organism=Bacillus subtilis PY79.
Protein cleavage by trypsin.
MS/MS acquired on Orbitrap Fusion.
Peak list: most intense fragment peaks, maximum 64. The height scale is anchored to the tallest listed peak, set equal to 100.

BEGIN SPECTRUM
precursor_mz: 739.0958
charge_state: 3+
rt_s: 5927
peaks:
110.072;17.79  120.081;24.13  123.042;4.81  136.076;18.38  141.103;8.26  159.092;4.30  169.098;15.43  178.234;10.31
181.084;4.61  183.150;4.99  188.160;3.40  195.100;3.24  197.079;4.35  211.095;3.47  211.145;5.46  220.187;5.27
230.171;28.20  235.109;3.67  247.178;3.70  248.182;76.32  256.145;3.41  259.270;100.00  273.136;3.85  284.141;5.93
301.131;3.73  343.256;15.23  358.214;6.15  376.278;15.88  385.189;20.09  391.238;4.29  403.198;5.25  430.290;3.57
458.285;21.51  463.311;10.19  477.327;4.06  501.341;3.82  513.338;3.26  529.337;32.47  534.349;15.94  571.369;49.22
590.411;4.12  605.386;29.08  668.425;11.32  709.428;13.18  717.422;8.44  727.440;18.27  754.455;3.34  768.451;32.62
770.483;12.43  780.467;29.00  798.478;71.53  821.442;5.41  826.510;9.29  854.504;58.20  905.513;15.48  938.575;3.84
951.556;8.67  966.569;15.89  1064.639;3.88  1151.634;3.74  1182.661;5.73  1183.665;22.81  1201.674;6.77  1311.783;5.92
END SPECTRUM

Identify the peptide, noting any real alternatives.
[TMT6plex]-EVIPWPLFVHYAASK[TMT6plex]
Probability: 99%

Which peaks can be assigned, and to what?
ion	m/z
immonium H	110.072
immonium F	120.081
immonium Y	136.076
immonium W	159.092
whole tag	230.171
internal-PLF	358.214
y1	376.278
a2	430.290
b2	458.285
y2	463.311
y3	534.349
b3	571.369
y4	605.386
b4	668.425
y5	768.451
a5	826.510
b5	854.504
y6	905.513
b6	951.556
b7	1064.639

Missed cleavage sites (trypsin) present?
No.